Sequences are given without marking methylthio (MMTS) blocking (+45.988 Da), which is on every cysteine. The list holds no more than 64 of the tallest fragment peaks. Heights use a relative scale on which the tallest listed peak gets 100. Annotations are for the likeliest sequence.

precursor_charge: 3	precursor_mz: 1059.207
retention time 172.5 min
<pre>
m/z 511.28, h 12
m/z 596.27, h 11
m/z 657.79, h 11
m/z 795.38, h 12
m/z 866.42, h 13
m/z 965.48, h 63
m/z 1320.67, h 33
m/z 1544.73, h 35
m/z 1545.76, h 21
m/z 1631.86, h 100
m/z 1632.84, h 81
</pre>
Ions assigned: 795.38 = y7; 866.42 = y8; 965.48 = y9; 1320.67 = y12; 1631.86 = y15; 1544.73 = b16; 657.79 = b14-H2O(2+)
Sequence: AAPESEKDTSATSGIVPTLQNIVATVTLGCR [low, 60%]
Neutral mass: 3174.599 Da

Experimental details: The sample analysed here came from Saccharomyces cerevisiae. enzyme=trypsin. Analysis was carried out on Q Exactive.